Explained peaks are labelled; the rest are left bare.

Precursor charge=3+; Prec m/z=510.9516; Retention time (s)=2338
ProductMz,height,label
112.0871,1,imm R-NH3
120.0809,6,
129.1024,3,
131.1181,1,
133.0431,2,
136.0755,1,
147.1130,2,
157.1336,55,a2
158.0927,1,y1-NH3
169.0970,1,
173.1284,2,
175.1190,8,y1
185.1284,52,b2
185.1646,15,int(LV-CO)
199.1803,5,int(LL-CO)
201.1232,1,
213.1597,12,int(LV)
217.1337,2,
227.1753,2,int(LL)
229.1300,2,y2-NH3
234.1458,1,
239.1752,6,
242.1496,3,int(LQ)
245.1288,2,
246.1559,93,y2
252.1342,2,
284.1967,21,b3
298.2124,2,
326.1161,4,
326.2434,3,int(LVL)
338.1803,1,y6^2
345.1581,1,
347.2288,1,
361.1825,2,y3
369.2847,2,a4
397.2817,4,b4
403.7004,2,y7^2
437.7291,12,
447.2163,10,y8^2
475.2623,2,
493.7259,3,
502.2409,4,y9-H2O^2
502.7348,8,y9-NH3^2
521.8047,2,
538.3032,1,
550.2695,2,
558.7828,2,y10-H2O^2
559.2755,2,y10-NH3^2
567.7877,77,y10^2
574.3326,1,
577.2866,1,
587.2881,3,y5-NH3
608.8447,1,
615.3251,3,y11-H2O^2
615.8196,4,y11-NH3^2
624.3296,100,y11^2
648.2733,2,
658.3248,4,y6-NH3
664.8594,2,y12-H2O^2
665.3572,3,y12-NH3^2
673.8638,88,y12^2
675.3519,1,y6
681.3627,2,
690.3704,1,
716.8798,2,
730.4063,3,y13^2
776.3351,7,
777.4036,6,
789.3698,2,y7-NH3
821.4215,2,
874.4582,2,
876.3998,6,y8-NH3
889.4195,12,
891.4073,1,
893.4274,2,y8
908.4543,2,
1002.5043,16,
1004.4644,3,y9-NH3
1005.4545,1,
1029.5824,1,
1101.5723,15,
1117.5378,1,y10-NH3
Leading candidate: ALVLLQSMASRDAR
Confidence: very high, 99%
Other possibilities: none found
PTMs: none
Calculated monoisotopic mass: 1529.8348 Da
Backbone bonds with an ion: 10 of 13
Stretches of unproven order: L5-Q6, A9-R11

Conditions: The sample: run type: standard. Fragmentation used: HCD. Source: synthetic peptides.